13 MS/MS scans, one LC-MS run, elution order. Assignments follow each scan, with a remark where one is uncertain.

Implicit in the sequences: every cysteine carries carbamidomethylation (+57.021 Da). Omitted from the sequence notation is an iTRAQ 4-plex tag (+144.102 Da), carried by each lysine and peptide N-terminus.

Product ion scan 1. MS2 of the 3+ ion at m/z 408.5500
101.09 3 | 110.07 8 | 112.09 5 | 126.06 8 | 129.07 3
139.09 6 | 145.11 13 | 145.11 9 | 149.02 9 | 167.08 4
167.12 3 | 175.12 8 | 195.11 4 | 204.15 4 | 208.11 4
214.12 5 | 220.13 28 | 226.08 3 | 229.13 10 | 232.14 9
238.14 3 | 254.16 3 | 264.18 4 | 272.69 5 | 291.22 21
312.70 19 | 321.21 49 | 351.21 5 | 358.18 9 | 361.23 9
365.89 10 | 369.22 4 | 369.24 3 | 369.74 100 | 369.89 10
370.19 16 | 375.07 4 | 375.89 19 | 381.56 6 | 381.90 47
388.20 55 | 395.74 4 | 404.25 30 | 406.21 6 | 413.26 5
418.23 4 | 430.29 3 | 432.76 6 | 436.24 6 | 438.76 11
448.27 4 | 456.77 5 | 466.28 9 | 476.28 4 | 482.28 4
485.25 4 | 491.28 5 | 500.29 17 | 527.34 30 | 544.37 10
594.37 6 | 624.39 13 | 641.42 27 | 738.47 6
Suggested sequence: SSS[Phospho]PPPRK - likely, 80% or SS[Phospho]SPPPRK - unlikely, 10% or S[Phospho]SSPPPRK - unlikely, 5%
The peaks do not settle the modification site.
From protein: Thyroid hormone receptor-associated protein 3 (Thrap3, Q569Z6) | Location: 530-537 | Neutral mass: 1222.628 Da
Matched peaks, assuming the first: y(5)++ at 369.74, b(3)-H3PO4 at 388.20, y(4)++ at 321.21, y(6)-H3PO4++ at 404.25, y(3)-NH3 at 527.34, y(4) at 641.42, y(1) at 291.22, y(4)-NH3++ at 312.70, precursor-H3PO4+++ at 375.89, intact tag at 145.11, y(4)-NH3 at 624.39, y(3) at 544.37, b(1) at 232.14, y(5)-NH3++ at 361.23, y(5) at 738.47, Imm-R-NH3 at 112.09, internal PPR at 351.21, y(3)++ at 272.69, y(3)-NH3++ at 264.18, internal PP at 195.11, b(4)-H3PO4 at 485.25, internal PPPR at 448.27, b(7)-H3PO4++ at 418.23, a(1) at 204.15, internal PR at 254.16, y(2)-NH3 at 430.29, internal PP-CO at 167.12

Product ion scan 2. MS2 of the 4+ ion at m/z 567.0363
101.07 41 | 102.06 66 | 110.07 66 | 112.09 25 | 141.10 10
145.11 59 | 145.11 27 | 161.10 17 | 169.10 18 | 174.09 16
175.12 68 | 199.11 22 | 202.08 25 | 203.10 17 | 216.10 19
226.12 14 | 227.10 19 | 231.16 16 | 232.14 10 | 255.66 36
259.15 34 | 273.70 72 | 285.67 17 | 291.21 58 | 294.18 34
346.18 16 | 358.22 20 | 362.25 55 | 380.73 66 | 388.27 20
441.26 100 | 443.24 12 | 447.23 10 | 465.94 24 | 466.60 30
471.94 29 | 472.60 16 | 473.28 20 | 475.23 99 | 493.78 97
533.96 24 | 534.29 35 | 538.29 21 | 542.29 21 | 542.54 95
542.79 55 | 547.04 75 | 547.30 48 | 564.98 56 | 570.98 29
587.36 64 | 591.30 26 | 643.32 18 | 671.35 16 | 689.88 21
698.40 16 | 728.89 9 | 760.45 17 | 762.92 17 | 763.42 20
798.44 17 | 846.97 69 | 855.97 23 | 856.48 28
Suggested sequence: NSEPAEGLRT[Phospho]PEGQQKR - confident, 99%
Modifications: phosphorylation on T10 | Matched intensity: 42% | Bond coverage: 7 of 16 | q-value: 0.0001 | From protein: Death domain-associated protein 6 (Daxx, O35613) | Location: 514-530 | Neutral mass: 2264.116 Da
Matched peaks: b(3) at 475.23, y(7)++ at 493.78, precursor-H3PO4++++ at 542.54, y(14)-H3PO4++ at 846.97, y(1) at 175.12, Imm-E at 102.06, y(5)++ at 380.73, intact tag at 145.11, precursor-H3PO4++++ 13C at 542.79, Imm-Q at 101.07, b(1) at 259.15, b(10)-H3PO4++ at 591.30, Imm-R-NH3 at 112.09, y(12)-H3PO4++ 13C at 763.42, b(5) at 643.32, y(5) at 760.45, y(12)-H3PO4++ at 762.92, y(13)-H3PO4++ at 798.44, a(1) at 231.16, y(11)-H3PO4++ at 698.40, b(2) at 346.18, a(3) at 447.23

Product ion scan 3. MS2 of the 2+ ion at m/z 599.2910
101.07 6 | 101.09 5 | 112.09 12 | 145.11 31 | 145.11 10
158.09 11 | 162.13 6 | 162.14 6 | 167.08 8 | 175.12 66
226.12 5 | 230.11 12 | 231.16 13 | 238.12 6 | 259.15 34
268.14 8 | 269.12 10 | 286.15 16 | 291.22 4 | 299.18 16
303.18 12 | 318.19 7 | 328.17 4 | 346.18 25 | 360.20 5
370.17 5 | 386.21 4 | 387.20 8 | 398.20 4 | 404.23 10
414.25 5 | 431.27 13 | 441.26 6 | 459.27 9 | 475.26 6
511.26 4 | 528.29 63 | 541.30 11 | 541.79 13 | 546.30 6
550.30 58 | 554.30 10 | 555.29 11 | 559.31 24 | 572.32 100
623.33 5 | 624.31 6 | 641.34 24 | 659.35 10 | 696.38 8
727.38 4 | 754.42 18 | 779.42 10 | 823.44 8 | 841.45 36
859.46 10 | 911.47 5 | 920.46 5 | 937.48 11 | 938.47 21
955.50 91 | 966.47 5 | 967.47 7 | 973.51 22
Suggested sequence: NSLS[Phospho]PATQR - confident, 99%
Modifications: phosphorylation on S4 | Matched intensity: 63% | Bond coverage: 8 of 8 | From protein: Leiomodin-1 (Lmod1, Q8BVA4) | Location: 547-555 | Neutral mass: 1196.567 Da
Matched peaks: y(5) at 572.32, y(1) at 175.12, b(4)-H3PO4 at 528.29, precursor-H3PO4++ at 550.30, y(8)-H3PO4 at 841.45, b(1) at 259.15, intact tag at 145.11, b(2) at 346.18, y(6)-H3PO4 at 641.34, y(7)-H3PO4 at 754.42, y(2)-NH3 at 286.15, a(1) at 231.16, a(3) at 431.27, Imm-R-NH3 at 112.09, internal TQ at 230.11, y(2) at 303.18, y(5)-NH3 at 555.29, y(1)-NH3 at 158.09, y(5)-H2O at 554.30, y(3) at 404.23, b(3) at 459.27, b(6)-H3PO4 at 696.38, y(3)-NH3 at 387.20, a(2) at 318.19, Imm-Q at 101.07, y(4) at 475.26, b(3)-H2O at 441.26, b(2)-H2O at 328.17, y(3)-H2O at 386.21, internal PATQ at 398.20

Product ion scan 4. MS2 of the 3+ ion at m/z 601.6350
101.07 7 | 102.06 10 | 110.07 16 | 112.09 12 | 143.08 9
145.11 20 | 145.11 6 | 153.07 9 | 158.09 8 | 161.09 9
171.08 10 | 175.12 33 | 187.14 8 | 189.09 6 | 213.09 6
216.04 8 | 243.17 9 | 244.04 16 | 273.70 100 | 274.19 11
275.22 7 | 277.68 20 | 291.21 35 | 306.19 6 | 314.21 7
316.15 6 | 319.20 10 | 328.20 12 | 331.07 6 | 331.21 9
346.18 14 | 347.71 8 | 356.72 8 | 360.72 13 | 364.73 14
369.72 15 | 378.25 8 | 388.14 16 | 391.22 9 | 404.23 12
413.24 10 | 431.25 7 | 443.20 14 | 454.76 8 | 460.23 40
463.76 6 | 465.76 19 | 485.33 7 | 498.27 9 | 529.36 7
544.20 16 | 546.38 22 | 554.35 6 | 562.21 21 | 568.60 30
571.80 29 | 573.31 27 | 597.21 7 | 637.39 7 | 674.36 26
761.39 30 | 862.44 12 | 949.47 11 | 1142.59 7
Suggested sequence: RALS[Phospho]TTSTSTINGNR - probable, 95%
Modifications: phosphorylation on S4 | Matched intensity: 33% | Bond coverage: 9 of 14 | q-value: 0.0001 | From protein: Cerebral cavernous malformations protein 2 homolog (Ccm2, Q8K2Y9) | Location: 399-413 | Neutral mass: 1801.883 Da
Matched peaks: y(4) at 460.23, y(1) at 175.12, y(7) at 761.39, y(5) at 573.31, y(6) at 674.36, intact tag at 145.11, b(4)-H3PO4++ at 277.68, y(3) at 346.18, y(4)-NH3 at 443.20, Imm-R-NH3 at 112.09, b(5)-H3PO4++ at 328.20, y(8) at 862.44, y(9) at 949.47, b(3)++ at 243.17, y(1)-NH3 at 158.09, b(3) at 485.33, b(4)-H3PO4 at 554.35

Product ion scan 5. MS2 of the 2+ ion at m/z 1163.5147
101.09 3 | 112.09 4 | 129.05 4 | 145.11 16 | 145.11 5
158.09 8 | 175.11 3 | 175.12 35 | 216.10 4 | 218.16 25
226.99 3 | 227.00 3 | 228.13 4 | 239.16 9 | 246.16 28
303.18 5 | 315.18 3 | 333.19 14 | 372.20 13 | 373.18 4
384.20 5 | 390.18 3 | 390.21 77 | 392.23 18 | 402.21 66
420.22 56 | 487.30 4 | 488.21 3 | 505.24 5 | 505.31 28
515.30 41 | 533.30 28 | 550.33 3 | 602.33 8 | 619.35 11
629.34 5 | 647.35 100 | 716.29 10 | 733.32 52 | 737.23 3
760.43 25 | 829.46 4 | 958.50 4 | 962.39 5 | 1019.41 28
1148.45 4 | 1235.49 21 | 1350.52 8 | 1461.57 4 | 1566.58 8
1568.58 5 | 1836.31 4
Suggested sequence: TSSLNLSEDSEGGGDNNDSQR - confident, 99%
Modifications: only the fixed ones | Matched intensity: 92% | Bond coverage: 16 of 20 | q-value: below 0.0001 | From protein: Roquin-1 (Rc3h1, Q4VGL6) | Location: 1101-1121 | Neutral mass: 2325.015 Da
Matched peaks: b(5) at 647.35, y(3) at 390.21, b(3)-H2O at 402.21, b(3) at 420.22, y(6) at 733.32, b(4)-H2O at 515.30, y(1) at 175.12, b(1) at 246.16, y(10) at 1019.41, a(4) at 505.31, b(4) at 533.30, b(6) at 760.43, a(1) at 218.16, y(12) at 1235.49, a(3) at 392.23, intact tag at 145.11, b(2) at 333.19, y(3)-H2O at 372.20, a(5) at 619.35, y(6)-NH3 at 716.29, y(1)-NH3 at 158.09, y(15) at 1566.58, y(13) at 1350.52, b(5)-H2O at 629.34, y(2) at 303.18, y(9) at 962.39, y(4) at 505.24, y(11) at 1148.45, y(3)-NH3 at 373.18, b(8)-H2O at 958.50, Imm-R-NH3 at 112.09, internal SQ at 216.10, internal LN at 228.13, b(7)-H2O at 829.46, y(4)-NH3 at 488.21, b(2)-H2O at 315.18

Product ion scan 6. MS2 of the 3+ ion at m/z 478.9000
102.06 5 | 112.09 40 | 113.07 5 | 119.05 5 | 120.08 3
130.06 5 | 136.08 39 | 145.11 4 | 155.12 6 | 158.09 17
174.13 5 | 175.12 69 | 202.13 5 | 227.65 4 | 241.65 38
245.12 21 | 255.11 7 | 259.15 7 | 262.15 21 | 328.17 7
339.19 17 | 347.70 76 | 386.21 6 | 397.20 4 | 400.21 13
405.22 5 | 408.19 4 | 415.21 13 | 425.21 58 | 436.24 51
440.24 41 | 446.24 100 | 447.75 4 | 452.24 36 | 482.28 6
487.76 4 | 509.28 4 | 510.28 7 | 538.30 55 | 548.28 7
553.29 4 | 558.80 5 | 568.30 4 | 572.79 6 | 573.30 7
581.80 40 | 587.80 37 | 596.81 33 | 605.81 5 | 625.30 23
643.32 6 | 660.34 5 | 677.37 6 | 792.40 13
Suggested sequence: GGS[Phospho]SLDRLYSR - likely, 75% or GGSS[Phospho]LDRLYSR - unlikely, 25%
The peaks do not settle the modification site.
From protein: Dual E2 ubiquitin-conjugating enzyme/E3 ubiquitin-protein ligase BIRC6 (Birc6, O88738) | Location: 2242-2252 | Neutral mass: 1433.678 Da
Matched peaks, assuming the first: precursor-H3PO4+++ at 446.24, y(5)++ at 347.70, y(1) at 175.12, y(3) at 425.21, y(4) at 538.30, b(10)-H3PO4++ at 581.80, Imm-R-NH3 at 112.09, Imm-Y at 136.08, y(2) at 262.15, y(2)-NH3 at 245.12, y(5)-NH3++ at 339.19, y(1)-NH3 at 158.09, b(4)-H3PO4 at 415.21, b(7)-H3PO4++ at 400.21, y(6)-NH3 at 792.40, b(3)-H3PO4 at 328.17, internal DRLY at 548.28, b(2) at 259.15, b(6)-H3PO4 at 643.32, y(5)-NH3 at 677.37, y(6)++ at 405.22, b(1) at 202.13, a(1) at 174.13, y(3)-NH3 at 408.19, y(10)-H3PO4++ at 568.30, intact tag at 145.11

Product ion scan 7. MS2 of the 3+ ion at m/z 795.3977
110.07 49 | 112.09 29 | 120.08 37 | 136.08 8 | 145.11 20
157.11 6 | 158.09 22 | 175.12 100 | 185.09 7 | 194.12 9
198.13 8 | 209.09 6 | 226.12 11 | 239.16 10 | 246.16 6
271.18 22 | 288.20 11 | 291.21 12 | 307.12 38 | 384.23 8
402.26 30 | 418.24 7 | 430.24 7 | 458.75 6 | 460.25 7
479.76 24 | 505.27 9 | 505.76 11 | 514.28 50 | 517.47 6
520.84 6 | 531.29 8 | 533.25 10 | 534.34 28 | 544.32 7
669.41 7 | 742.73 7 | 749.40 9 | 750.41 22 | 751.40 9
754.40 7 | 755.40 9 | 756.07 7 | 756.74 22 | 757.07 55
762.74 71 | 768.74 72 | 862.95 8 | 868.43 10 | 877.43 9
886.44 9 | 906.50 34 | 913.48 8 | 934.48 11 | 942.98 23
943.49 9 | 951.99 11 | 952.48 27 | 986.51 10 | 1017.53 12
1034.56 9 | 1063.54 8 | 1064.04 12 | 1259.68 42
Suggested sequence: TRPESSRS[Phospho]PQQGVSEVFLR - confident, 99%
Modifications: phosphorylation on S8 | Matched intensity: 52% | Bond coverage: 10 of 18 | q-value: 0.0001 | From protein: Zinc finger protein 90 (Zfp90, Q61967) | Location: 89-107 | Neutral mass: 2383.171 Da
Matched peaks: y(1) at 175.12, precursor-H3PO4+++ at 762.74, b(8)-H3PO4++ at 514.28, y(11) at 1259.68, Imm-F at 120.08, y(8) at 906.50, b(2) at 402.26, Imm-R-NH3 at 112.09, y(4) at 534.34, b(7)++ at 479.76, y(17)-H3PO4++ at 942.98, y(2)-NH3 at 271.18, y(1)-NH3 at 158.09, y(6) at 750.41, intact tag at 145.11, y(9)-NH3 at 1017.53, y(2) at 288.20, internal PQ at 226.12, y(9) at 1034.56, y(3)-NH3 at 418.24, b(1) at 246.16, y(1)-H2O at 157.11

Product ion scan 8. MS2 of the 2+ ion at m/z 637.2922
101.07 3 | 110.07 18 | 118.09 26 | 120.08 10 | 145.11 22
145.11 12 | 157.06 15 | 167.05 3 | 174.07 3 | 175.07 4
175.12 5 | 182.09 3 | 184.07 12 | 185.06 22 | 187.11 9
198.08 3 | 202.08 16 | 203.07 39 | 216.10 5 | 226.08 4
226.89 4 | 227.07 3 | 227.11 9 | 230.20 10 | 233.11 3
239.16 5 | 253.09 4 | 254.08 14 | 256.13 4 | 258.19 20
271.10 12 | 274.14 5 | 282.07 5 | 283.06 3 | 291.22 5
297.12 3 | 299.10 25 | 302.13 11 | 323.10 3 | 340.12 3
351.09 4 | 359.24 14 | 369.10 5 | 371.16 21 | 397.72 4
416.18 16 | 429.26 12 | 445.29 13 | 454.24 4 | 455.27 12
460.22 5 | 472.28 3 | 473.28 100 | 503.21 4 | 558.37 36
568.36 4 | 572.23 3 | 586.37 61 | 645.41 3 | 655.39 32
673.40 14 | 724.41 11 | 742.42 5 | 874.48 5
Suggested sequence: LTNLSSNS[Phospho]DV - probable, 95%
Modifications: phosphorylation on S8 | Matched intensity: 60% | Bond coverage: 8 of 9 | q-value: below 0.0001 | From protein: Trophoblast glycoprotein (Tpbg, Q9Z0L0) | Location: 417-426 | Neutral mass: 1272.570 Da
Matched peaks: b(3) at 473.28, b(4) at 586.37, a(4) at 558.37, b(5)-H2O at 655.39, y(1) at 118.09, intact tag at 145.11, b(1) at 258.19, internal SN at 202.08, y(4)-H3PO4 at 416.18, internal SS-H2O at 157.06, b(5) at 673.40, b(2) at 359.24, a(3) at 445.29, internal SN-H2O at 184.07, b(3)-H2O at 455.27, y(3)-H3PO4 at 302.13, a(1) at 230.20, internal TN at 216.10, b(6)-H2O at 742.42, b(7) at 874.48, y(5)-H3PO4 at 503.21, b(4)-H2O at 568.36, internal SS at 175.07, a(5) at 645.41, y(2) at 233.11

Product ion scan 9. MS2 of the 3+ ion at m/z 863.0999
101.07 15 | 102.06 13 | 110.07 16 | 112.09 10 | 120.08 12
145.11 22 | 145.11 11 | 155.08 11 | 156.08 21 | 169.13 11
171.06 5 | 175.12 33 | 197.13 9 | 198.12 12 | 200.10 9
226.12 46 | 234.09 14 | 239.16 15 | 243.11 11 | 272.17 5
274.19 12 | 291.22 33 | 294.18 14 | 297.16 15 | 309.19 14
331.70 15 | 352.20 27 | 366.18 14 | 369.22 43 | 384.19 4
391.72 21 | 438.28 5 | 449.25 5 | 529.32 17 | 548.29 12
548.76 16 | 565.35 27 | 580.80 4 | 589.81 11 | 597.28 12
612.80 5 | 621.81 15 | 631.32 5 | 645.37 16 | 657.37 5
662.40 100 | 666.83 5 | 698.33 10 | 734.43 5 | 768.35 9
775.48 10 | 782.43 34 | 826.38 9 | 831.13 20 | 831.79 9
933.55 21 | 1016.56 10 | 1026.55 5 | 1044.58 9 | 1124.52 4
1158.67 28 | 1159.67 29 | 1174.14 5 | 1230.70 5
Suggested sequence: VERPSS[Phospho]PFSM[Oxidation]APQASLPPVPPR - probable, 85% or VERPS[Phospho]SPFSM[Oxidation]APQASLPPVPPR - unlikely, 10%
The peaks do not settle the modification site.
Modifications: phosphorylation on S6 and oxidation on M10 | Matched intensity: 65% | Bond coverage: 10 of 21 | From protein: E3 ubiquitin-protein ligase CBL (Cbl, P22682) | Location: 476-497 | Neutral mass: 2586.278 Da
Matched peaks, assuming the first: y(6) at 662.40, internal PQ at 226.12, y(3) at 369.22, b(6)-H3PO4 at 782.43, y(1) at 175.12, y(11) 13C at 1159.67, y(11) at 1158.67, y(5) at 565.35, y(3)-NH3 at 352.20, intact tag at 145.11, y(9) at 933.55, b(6)-H3PO4++ at 391.72, b(3) at 529.32, y(6)-NH3 at 645.37, internal APQ at 297.16, y(6)++ at 331.70, Imm-Q at 101.07, internal PPV at 294.18, Imm-E at 102.06, b(9)-H2O++ at 597.28, internal PQ-CO at 198.12, Imm-F at 120.08, internal PV-CO at 169.13, y(7) at 775.48, Imm-R-NH3 at 112.09, internal PV at 197.13, y(10)-NH3 at 1044.58, internal QA at 200.10, y(2) at 272.17, b(8)-H3PO4 at 1026.55, internal PQAS at 384.19, b(8) at 1124.52

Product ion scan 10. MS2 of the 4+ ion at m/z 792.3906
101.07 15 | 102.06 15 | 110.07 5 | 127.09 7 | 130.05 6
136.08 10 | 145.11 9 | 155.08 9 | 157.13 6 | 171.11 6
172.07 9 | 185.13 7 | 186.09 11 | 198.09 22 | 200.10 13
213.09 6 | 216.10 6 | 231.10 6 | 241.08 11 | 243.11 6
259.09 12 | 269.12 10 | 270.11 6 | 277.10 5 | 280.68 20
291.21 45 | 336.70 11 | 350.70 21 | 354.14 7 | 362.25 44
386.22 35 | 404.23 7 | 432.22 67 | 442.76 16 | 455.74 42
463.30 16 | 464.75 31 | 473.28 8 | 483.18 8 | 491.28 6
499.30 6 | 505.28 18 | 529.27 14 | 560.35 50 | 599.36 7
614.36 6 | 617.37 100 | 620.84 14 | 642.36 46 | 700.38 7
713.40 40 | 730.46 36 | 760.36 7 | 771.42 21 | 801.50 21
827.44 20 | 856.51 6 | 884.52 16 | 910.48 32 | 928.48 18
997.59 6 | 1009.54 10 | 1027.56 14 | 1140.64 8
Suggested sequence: SAEPLANTVLAS[Phospho]ETEEEGNAQALGPTAK - likely, 75% or SAEPLANTVLASET[Phospho]EEEGNAQALGPTAK - unlikely, 25%
The peaks do not settle the modification site.
From protein: Treacle protein (Tcof1, O08784) | Location: 158-185 | Neutral mass: 3165.533 Da
Matched peaks, assuming the first: y(5) at 617.37, b(3) at 432.22, y(4) at 560.35, b(5) at 642.36, y(1) at 291.21, y(2) at 362.25, b(6) at 713.40, y(6) at 730.46, b(8)-H2O at 910.48, internal NT-H2O at 198.09, y(7) at 801.50, y(4)++ at 280.68, b(7) at 827.44, b(8) at 928.48, y(3) at 463.30, Imm-Q at 101.07, Imm-E at 102.06, b(4) at 529.27, b(9) at 1027.56, internal AQ at 200.10, internal EE at 259.09, internal AN at 186.09, internal EE-H2O at 241.08, b(9)-H2O at 1009.54, internal GP at 155.08, intact tag at 145.11, internal GN at 172.07, b(10) at 1140.64, internal GP-CO at 127.09, internal LA at 185.13, y(5)-H2O at 599.36, a(3) at 404.23, internal LG at 171.11, a(5) at 614.36, internal ET at 231.10, internal ET-H2O at 213.09, internal LA-CO at 157.13, internal NT at 216.10, internal GNA at 243.11

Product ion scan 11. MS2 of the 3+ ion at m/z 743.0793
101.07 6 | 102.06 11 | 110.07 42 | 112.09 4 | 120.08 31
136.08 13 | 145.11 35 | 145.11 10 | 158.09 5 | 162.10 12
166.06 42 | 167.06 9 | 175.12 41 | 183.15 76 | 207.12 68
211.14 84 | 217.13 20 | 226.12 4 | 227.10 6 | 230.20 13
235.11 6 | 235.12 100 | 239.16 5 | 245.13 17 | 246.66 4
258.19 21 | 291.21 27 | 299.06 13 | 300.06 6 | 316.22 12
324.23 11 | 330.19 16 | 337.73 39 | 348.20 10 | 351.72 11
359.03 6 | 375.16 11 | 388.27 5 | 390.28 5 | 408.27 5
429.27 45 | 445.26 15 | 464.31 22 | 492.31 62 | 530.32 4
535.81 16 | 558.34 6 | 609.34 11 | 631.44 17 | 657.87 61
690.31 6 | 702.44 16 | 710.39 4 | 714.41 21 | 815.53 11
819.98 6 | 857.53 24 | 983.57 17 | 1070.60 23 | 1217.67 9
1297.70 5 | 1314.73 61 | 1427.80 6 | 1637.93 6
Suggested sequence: LPHPILPFSGS[Phospho]PEALKR - confident, 98%
Modifications: phosphorylation on S11 | Matched intensity: 80% | Bond coverage: 7 of 16 | From protein: FYVE, RhoGEF and PH domain-containing protein 6 (Fgd6, Q69ZL1) | Location: 547-563 | Neutral mass: 2226.216 Da
Matched peaks: internal PH at 235.12, internal PI at 211.14, internal PI-CO at 183.15, internal PH-CO at 207.12, b(3) at 492.31, y(11)-H3PO4++ at 657.87, y(11)-H3PO4 at 1314.73, y(6)++ at 429.27, Imm-H at 110.07, y(1) at 175.12, intact tag at 145.11, Imm-F at 120.08, y(6) at 857.53, y(9)-H3PO4 at 1070.60, a(3) at 464.31, b(1) at 258.19, y(12)-H3PO4++ at 714.41, internal PF-CO at 217.13, internal PF at 245.13, y(8)-H3PO4 at 983.57, y(4) at 631.44, y(9)-H3PO4++ at 535.81, b(5) at 702.44, internal PHPI at 445.26, a(1) at 230.20, y(4)++ at 316.22, internal PIL at 324.23, Imm-E at 102.06, b(6) at 815.53, y(10)-H3PO4++ at 609.34, b(5)++ at 351.72, internal HPI at 348.20, y(10)-H3PO4 at 1217.67, internal PHPIL at 558.34, internal PE at 227.10, internal FS at 235.11, b(6)++ at 408.27, y(1)-NH3 at 158.09, b(3)++ at 246.66, Imm-R-NH3 at 112.09

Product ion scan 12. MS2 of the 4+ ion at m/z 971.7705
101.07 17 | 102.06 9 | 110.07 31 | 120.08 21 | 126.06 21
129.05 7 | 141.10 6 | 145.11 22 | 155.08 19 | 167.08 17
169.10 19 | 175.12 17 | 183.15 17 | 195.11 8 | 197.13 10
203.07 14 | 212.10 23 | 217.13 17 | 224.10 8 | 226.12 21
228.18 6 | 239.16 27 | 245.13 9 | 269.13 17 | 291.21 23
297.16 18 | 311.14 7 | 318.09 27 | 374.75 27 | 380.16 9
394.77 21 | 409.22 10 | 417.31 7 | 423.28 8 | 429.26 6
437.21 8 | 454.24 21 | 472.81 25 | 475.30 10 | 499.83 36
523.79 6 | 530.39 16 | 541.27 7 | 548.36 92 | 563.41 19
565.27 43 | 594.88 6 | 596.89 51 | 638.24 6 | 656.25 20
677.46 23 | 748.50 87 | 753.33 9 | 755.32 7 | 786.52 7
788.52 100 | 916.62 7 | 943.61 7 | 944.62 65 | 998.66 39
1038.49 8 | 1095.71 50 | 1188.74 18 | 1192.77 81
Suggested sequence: KLFAPVPFPSGSTEDVS[Phospho]PGGGPAQPPPLPQKK - possible, 40% or KLFAPVPFPS[Phospho]GSTEDVSPGGGPAQPPPLPQKK - unlikely, 25% or KLFAPVPFPSGS[Phospho]TEDVSPGGGPAQPPPLPQKK - unlikely, 15% or KLFAPVPFPSGST[Phospho]EDVSPGGGPAQPPPLPQKK - unlikely, 10%
The peaks do not settle the modification site.
From protein: Inactive tyrosine-protein kinase PRAG1 (Prag1, Q571I4) | Location: 764-795 | Neutral mass: 3883.053 Da
Matched peaks, assuming the first: y(4) at 788.52, y(7)++ at 548.36, b(4) at 748.50, y(8) at 1192.77, b(6) at 944.62, y(8)++ at 596.89, y(7) at 1095.71, y(6) at 998.66, y(6)++ at 499.83, b(4)++ at 374.75, b(6)++ at 472.81, b(3) at 677.46, y(1) at 291.21, internal PGG at 212.10, intact tag at 145.11, y(4)++ at 394.77, Imm-F at 120.08, internal QP at 226.12, y(2) at 563.41, internal PG at 155.08, internal AP at 169.10, b(8) at 1188.74, internal PAQ at 297.16, internal PGGG at 269.13, internal PF-CO at 217.13, Imm-Q at 101.07, b(2) at 530.39, internal PV at 197.13, internal PF at 245.13, Imm-E at 102.06, b(5)++ at 423.28, internal PP at 195.11, internal PGGGPA at 437.21, a(6) at 916.62, b(1) at 417.31, internal AP-CO at 141.10, b(8)++ at 594.88

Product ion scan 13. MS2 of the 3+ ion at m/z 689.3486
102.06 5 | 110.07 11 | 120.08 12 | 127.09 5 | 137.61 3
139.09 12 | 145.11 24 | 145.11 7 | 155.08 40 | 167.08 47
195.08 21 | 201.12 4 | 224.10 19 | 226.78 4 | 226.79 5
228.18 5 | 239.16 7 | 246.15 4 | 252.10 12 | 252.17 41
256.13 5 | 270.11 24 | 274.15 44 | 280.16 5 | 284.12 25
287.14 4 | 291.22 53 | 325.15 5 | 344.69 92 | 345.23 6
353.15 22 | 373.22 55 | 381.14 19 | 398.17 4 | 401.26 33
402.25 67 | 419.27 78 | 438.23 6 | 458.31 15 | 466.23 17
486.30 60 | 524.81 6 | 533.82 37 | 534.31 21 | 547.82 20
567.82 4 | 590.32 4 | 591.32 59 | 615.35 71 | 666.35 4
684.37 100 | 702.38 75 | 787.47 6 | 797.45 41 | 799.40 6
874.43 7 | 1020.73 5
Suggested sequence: EVLESILS[Phospho]PGEPGDQK - confident, 98%
Modifications: phosphorylation on S8 | Matched intensity: 73% | Bond coverage: 11 of 15 | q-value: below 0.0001 | From protein: Phostensin (Ppp1r18, Q8BQ30) | Location: 217-232 | Neutral mass: 2065.024 Da
Matched peaks: b(5)-H2O at 684.37, y(5)++ at 344.69, y(2) at 419.27, b(5) at 702.38, b(4) at 615.35, y(2)-NH3 at 402.25, b(3) at 486.30, y(4) at 591.32, b(2) at 373.22, y(1) at 291.22, b(1) at 274.15, b(6)-H2O at 797.45, internal PG at 155.08, y(2)-H2O at 401.26, internal PGE at 284.12, intact tag at 145.11, internal PGD at 270.11, y(3) at 534.31, a(3) at 458.31, y(7) at 874.43, a(2) at 345.23, y(6)-H2O at 799.40, Imm-E at 102.06, internal PG-CO at 127.09, a(1) at 246.15, internal PGDQ at 398.17, internal SI at 201.12

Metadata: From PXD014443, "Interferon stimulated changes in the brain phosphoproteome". Biological source: Mus musculus. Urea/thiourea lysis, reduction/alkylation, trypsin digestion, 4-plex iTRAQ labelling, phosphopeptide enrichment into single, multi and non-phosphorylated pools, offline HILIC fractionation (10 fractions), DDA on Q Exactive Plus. Recorded for this sample: material: primary astrocytes; extract: singly phosphorylated peptides; fraction: 2. The sample was digested using trypsin.